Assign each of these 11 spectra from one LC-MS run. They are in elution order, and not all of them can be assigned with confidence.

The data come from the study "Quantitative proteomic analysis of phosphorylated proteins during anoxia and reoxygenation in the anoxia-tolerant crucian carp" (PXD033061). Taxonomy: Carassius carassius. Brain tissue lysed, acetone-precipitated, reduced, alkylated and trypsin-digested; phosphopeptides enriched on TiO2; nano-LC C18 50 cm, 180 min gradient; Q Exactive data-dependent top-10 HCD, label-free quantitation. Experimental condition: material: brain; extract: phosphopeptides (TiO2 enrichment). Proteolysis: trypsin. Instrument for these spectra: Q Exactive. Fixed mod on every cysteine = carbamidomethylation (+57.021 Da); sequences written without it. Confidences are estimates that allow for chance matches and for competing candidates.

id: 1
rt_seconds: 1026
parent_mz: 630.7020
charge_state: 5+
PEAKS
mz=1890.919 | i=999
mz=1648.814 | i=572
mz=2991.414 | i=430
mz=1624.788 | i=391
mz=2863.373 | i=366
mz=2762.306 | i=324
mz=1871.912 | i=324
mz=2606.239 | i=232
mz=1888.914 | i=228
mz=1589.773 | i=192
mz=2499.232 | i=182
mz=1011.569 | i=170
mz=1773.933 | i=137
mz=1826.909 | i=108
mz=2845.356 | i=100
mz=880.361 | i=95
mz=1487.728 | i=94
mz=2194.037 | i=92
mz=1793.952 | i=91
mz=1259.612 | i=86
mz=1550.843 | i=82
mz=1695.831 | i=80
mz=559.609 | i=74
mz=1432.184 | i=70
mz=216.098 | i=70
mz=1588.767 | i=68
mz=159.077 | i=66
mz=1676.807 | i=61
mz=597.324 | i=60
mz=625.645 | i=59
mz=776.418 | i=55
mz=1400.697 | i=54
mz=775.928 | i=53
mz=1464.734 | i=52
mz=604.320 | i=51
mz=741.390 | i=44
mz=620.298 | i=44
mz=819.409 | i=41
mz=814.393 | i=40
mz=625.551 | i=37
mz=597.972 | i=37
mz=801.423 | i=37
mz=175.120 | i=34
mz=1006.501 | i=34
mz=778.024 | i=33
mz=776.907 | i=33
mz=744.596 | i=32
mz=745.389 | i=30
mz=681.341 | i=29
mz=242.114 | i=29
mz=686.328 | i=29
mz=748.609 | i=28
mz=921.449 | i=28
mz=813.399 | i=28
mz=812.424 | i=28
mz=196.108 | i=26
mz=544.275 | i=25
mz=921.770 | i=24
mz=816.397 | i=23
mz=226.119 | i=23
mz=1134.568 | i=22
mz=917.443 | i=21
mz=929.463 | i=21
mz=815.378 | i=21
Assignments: 2991.414 = y27+; 1624.788 = y14+; 2863.373 = y25+; 2762.306 = y24+; 2606.239 = y22+; 2845.356 = y25-H2O+; 1487.728 = y27-NH3++; 2194.037 = y19+; 1695.831 = y15+; 1432.184 = y25++; 216.098 = b3+; 159.077 = b2+; 604.320 = y5+; 741.390 = y6+; 819.409 = b9+; 175.120 = y1+; 1006.501 = y9+; 686.328 = y18+++; 921.449 = y24+++; 812.424 = y7+; 544.275 = b7+; 1134.568 = y10+
Peptide candidates:
* SAGATGVFQHHSHHAPQHQQGHAHMQAVR (prob. 0.99)
Chemical formula: C133H197N51O38S | Bond coverage: 16 of 28

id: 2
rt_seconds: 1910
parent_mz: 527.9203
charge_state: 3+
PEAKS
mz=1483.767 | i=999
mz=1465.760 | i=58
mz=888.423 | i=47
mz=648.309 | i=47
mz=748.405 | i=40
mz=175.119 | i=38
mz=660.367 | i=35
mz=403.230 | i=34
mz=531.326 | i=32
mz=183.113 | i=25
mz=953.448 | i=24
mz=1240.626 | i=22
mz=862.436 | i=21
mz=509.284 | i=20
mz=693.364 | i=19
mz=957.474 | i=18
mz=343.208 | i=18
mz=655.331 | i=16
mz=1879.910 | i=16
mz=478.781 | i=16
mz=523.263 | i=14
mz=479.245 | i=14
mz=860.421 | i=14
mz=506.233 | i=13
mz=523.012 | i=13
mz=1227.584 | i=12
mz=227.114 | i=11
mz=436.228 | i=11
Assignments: 175.119 = y1+; 660.367 = y5+; 403.230 = y3+; 531.326 = y4+; 953.448 = b9-H3PO4+; 1240.626 = y11-H3PO4+; 509.284 = b5-H2O+; 693.364 = b7-H3PO4+; 957.474 = y8-H3PO4+; 343.208 = b3+; 655.331 = b12-H3PO4++; 479.245 = y8-H3PO4++; 860.421 = y7-H3PO4+; 227.114 = b2-NH3+
Peptide candidates:
* SRVPSPS[+79.9663]MEKLDR (prob. 0.90)
* SRVPS[+79.9663]PSMEKLDR (prob. 0.05)
Chemical formula: C62H109N20O24PS | Bond coverage: 5 of 12 | Protein: E3 ubiquitin-protein ligase TRIM36-like isoform X1 (LOC113106909, A0A6P6PVB9)

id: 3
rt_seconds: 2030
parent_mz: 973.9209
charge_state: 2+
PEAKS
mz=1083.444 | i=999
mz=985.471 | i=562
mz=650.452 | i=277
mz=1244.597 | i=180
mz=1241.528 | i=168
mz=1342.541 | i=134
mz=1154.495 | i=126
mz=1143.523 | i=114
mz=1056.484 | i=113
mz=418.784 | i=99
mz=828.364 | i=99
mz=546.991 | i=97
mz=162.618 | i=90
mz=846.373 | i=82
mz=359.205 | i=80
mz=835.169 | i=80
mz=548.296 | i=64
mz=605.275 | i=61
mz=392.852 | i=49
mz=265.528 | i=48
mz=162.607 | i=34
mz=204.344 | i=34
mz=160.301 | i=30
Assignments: 1083.444 = y11+; 985.471 = y11-H3PO4+; 1244.597 = y14-H3PO4+; 1241.528 = y13+; 1342.541 = y14+; 1154.495 = y12+; 1143.523 = y13-H3PO4+; 846.373 = b9-H2O+; 359.205 = y3+; 605.275 = b6+
Peptide candidates:
* TSSESITSAPASSASGS[+79.9663]PSR (prob. 0.50)
* TSSESITSAPASSAS[+79.9663]GSPSR (prob. 0.15)
* TSSESITSAPASS[+79.9663]ASGSPSR (prob. 0.15)
* TSSESITSAPAS[+79.9663]SASGSPSR (prob. 0.10)

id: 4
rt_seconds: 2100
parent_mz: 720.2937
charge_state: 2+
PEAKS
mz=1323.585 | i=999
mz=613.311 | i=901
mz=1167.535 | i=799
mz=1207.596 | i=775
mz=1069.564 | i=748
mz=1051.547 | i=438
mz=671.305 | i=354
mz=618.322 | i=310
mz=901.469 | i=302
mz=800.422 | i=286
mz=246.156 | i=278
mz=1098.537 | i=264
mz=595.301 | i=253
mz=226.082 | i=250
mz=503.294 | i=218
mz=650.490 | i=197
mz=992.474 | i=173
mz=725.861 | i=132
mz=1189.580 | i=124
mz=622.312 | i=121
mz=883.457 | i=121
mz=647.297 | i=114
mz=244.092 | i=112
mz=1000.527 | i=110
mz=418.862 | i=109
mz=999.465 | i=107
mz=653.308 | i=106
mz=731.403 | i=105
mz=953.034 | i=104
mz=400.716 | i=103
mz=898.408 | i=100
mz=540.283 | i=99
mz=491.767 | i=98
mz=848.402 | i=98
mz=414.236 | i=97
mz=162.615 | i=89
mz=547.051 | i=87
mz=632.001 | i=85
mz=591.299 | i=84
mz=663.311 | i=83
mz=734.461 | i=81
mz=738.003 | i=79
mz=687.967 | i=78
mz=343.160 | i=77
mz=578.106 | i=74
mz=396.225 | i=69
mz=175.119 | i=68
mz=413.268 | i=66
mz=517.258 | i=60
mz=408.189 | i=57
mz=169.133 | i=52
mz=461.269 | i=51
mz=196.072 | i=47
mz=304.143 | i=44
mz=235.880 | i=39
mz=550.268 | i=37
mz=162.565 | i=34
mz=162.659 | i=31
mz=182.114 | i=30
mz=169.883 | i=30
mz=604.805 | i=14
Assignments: 1167.535 = y10-H2O+; 671.305 = p-H3PO4++; 618.322 = y5+; 901.469 = y8-H3PO4+; 800.422 = y7-H3PO4+; 246.156 = y2+; 1098.537 = y9+; 503.294 = y4+; 244.092 = b3-H3PO4+; 1000.527 = y9-H3PO4+; 999.465 = y8+; 731.403 = y6+; 400.716 = y7-H3PO4++; 898.408 = y7+; 343.160 = b4-H3PO4+; 175.119 = y1+
Peptide candidates:
* S[+79.9663]SSVTS[+79.9663]IDKEAR (prob. 0.55)
* SSS[+79.9663]VTS[+79.9663]IDKEAR (prob. 0.35)
* SS[+79.9663]SVTS[+79.9663]IDKEAR (prob. 0.05)

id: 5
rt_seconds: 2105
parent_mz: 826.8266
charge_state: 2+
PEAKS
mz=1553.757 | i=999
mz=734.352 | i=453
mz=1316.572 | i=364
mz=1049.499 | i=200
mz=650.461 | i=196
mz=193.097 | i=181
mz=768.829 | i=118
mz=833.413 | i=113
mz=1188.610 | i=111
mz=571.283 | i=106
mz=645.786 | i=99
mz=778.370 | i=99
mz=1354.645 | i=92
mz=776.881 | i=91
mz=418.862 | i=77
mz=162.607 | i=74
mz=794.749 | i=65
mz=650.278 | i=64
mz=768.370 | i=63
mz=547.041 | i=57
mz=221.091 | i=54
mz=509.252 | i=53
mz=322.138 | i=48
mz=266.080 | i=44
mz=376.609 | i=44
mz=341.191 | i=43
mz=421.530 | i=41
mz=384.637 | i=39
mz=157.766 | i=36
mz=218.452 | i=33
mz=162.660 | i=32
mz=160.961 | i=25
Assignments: 734.352 = y6+; 1049.499 = y9+; 193.097 = a2+; 833.413 = y7+; 571.283 = y5+; 221.091 = b2+; 322.138 = b3+; 341.191 = y3+
Peptide candidates:
* GYTS[+79.9663]DSEVYTEHGK (prob. 0.90)
Chemical formula: C67H98N17O30P | Bond coverage: 7 of 13

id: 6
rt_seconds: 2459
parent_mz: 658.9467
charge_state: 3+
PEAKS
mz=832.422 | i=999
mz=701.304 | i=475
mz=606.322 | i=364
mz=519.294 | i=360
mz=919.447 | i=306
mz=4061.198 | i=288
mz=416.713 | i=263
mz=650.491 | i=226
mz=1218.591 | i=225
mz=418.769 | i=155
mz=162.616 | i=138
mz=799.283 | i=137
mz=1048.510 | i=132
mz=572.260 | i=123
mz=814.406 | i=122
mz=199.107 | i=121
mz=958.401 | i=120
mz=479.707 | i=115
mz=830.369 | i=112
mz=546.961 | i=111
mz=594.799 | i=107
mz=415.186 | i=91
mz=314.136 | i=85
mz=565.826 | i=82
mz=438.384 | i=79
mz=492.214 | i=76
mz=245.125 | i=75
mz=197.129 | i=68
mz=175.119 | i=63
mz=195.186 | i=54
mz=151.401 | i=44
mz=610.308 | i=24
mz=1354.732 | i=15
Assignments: 832.422 = y7+; 701.304 = b6-H3PO4+; 606.322 = y5+; 519.294 = y4+; 919.447 = y8+; 416.713 = y7++; 799.283 = b6+; 1048.510 = y9+; 572.260 = b5-H3PO4+; 814.406 = y7-H2O+; 958.401 = b8-H3PO4+; 479.707 = b8-H3PO4++; 415.186 = b7-H3PO4++; 314.136 = int(ESP)
Peptide candidates:
* RTMS[+79.9663]NEQESPESPFQK (prob. 0.60)
* RT[+79.9663]MSNEQESPESPFQK (prob. 0.25)
Protein: Reticulon (rtn3, A0A6P6PNP2)

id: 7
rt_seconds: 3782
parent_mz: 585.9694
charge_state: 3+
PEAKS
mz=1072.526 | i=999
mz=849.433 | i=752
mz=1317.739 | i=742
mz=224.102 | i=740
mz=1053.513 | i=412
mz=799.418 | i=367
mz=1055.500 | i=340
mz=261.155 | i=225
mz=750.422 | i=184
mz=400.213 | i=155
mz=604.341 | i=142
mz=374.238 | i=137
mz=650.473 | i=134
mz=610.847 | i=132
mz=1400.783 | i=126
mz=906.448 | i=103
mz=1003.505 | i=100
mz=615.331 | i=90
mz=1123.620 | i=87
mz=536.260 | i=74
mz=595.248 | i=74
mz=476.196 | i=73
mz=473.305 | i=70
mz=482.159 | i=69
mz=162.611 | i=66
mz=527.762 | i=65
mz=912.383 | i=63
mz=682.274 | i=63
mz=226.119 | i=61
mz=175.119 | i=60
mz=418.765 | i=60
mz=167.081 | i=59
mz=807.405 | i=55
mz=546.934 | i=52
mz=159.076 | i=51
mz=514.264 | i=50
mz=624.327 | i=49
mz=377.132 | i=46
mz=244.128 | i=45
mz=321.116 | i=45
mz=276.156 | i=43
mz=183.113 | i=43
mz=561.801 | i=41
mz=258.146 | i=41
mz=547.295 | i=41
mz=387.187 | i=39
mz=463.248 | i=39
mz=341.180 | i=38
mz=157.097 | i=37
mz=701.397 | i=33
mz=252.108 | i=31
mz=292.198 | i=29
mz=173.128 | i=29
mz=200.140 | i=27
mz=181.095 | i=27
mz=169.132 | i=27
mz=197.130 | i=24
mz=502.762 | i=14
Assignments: 1317.739 = y12+; 799.418 = y7+; 750.422 = y14-H3PO4++; 400.213 = y7++; 610.847 = y11++; 1400.783 = y13-H3PO4+; 615.331 = y5+; 1123.620 = y10+; 527.762 = b10++; 159.076 = b2+; 276.156 = y2+; 258.146 = b3+; 387.187 = y3-H2O+; 341.180 = b4-H3PO4+
Peptide candidates:
* SAVT[+79.9663]PPPKVPSPLEEK (prob. 0.98)
Chemical formula: C76H127N18O27P | Bond coverage: 9 of 15 | Protein: Palm2 and akap2 fusion isoform X1 (palm2akap2, A0A6P6KV13)

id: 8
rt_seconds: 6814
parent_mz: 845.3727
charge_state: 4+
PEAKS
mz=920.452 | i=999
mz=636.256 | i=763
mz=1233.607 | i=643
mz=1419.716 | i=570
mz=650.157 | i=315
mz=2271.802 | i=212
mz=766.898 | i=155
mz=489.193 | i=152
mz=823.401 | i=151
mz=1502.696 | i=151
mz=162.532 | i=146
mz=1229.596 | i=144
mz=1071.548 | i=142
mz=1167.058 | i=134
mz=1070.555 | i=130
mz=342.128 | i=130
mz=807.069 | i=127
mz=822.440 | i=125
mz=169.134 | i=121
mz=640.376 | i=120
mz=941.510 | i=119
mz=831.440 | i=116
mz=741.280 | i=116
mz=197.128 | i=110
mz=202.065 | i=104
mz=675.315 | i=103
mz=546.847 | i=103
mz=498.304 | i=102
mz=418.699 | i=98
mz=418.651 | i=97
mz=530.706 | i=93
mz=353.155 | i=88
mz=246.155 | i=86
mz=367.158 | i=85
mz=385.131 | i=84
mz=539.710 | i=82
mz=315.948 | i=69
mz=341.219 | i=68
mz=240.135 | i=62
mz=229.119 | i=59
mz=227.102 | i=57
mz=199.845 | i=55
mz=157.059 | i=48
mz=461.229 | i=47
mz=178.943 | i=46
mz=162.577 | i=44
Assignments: 636.256 = b6-H3PO4+; 1233.607 = y11+; 1419.716 = y13+; 766.898 = y14++; 489.193 = b9-H3PO4++; 1070.555 = y10+; 342.128 = int(PED); 807.069 = y22+++; 640.376 = y6+; 941.510 = y9+; 498.304 = y4+; 367.158 = b7-H3PO4++; 385.131 = b3+; 539.710 = b10-H3PO4++; 227.102 = int(PE)
Peptide candidates:
* HSCPAT[+79.9663]PEDTEDGQLQISVYEDSVAAHLTK (prob. 0.85)
Chemical formula: C139H217N38O56PS | Bond coverage: 9 of 29 | Protein: Diacylglycerol kinase (LOC113109029, A0A6P6Q4C9)

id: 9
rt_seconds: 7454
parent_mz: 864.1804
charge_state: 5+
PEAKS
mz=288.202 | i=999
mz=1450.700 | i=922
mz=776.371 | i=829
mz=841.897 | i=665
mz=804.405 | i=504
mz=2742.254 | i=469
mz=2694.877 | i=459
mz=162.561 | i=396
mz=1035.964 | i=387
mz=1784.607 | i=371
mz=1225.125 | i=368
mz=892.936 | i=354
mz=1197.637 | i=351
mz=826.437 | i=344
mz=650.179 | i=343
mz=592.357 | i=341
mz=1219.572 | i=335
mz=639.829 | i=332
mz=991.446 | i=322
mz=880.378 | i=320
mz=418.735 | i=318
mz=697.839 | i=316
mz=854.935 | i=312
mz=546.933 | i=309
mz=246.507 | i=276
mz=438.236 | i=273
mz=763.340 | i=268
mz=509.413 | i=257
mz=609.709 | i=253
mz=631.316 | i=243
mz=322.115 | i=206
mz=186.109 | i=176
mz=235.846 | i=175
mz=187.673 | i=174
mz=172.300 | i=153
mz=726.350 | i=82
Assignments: 288.202 = y2+; 1450.700 = y13+; 776.371 = y14++; 841.897 = y15++; 804.405 = b14++; 1035.964 = y19++; 592.357 = b5+; 639.829 = y11++; 631.316 = y11-NH3++
Peptide candidates:
* HKLNVPETMTEVLDVS[+79.9663]DEEGDDTMTGDGGEYLRAEDLR (prob. 0.45)
* HKLNVPET[+79.9663]MTEVLDVSDEEGDDTMTGDGGEYLRAEDLR (prob. 0.10)
* HKLNVPETMT[+79.9663]EVLDVSDEEGDDTMTGDGGEYLRAEDLR (prob. 0.05)

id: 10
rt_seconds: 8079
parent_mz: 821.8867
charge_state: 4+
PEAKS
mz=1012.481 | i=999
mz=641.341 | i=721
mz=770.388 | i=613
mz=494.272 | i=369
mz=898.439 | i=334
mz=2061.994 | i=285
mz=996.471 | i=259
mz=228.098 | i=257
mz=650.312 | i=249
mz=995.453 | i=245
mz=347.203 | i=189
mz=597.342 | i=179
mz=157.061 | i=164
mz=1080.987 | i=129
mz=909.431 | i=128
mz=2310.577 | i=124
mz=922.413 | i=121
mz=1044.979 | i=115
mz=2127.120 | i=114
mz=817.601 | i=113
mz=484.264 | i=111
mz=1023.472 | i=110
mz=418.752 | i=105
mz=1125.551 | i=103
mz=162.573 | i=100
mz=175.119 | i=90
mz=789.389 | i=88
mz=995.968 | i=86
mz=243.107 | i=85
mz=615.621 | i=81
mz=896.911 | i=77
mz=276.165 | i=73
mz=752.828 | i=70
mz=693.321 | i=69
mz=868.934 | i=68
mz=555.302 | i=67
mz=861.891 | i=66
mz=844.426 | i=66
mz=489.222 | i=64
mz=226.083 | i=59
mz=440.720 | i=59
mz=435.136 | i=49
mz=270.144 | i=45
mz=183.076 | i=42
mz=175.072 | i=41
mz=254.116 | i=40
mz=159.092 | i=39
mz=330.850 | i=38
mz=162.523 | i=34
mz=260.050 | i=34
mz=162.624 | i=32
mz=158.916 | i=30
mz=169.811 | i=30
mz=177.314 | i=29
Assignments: 1012.481 = y8+; 641.341 = y5+; 770.388 = y6+; 494.272 = y4+; 898.439 = y7+; 2061.994 = b20-H3PO4+; 228.098 = b3-H2O+; 995.453 = y8-NH3+; 347.203 = y3+; 157.061 = b2-H2O+; 1044.979 = b19++; 1125.551 = y9+; 175.119 = y1+; 995.968 = b19-H3PO4++; 243.107 = int(NQ); 276.165 = y2+; 440.720 = y7-H2O++; 175.072 = b2+
Peptide candidates:
* SSAPAPRLSYDKVDFS[+79.9663]SAEAINQEFFATR (prob. 0.25)
* SSAPAPRLSYDKVDFSS[+79.9663]AEAINQEFFATR (prob. 0.25)
* SSAPAPRLS[+79.9663]YDKVDFSSAEAINQEFFATR (prob. 0.20)
* S[+79.9663]SAPAPRLSYDKVDFSSAEAINQEFFATR (prob. 0.10)

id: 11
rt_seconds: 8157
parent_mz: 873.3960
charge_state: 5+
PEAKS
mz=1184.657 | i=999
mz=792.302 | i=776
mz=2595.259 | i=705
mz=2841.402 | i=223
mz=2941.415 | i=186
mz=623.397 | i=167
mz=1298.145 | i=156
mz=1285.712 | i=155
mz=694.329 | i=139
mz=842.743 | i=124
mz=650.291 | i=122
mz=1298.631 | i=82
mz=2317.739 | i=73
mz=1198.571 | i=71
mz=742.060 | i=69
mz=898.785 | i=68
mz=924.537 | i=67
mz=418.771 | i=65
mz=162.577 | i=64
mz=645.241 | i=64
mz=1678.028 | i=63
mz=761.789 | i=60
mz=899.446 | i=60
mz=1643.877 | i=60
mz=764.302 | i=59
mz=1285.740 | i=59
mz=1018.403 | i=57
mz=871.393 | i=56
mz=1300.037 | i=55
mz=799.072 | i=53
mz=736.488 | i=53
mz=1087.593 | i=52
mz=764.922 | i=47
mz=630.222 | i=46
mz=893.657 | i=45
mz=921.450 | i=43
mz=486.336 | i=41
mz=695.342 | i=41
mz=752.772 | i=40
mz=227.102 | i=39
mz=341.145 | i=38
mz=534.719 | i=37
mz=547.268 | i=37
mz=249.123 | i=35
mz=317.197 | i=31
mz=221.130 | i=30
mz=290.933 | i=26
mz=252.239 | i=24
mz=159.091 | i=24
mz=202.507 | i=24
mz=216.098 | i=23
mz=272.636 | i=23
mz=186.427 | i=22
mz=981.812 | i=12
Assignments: 1184.657 = y10+; 792.302 = b6+; 2595.259 = y22+; 2841.402 = y24+; 623.397 = y5+; 1298.145 = y22++; 1285.712 = y11+; 694.329 = b6-H3PO4+; 898.785 = y23+++; 924.537 = y8+; 645.241 = b5+; 761.789 = b12++; 1018.403 = b8+; 871.393 = b15-H3PO4++; 799.072 = y20+++; 736.488 = y6+; 1087.593 = y9+; 630.222 = int(PENCE); 486.336 = y4+; 752.772 = b12-H2O++; 227.102 = int(PE); 341.145 = int(PEN); 547.268 = b5-H3PO4+; 249.123 = int(TF); 221.130 = int(TF-CO); 159.091 = immonium W
Peptide candidates:
* RTS[+79.9663]GYFPENCETFVAEGDWKEHDIETPYGMLHVVIR (prob. 0.55)
* RT[+79.9663]SGYFPENCETFVAEGDWKEHDIETPYGMLHVVIR (prob. 0.35)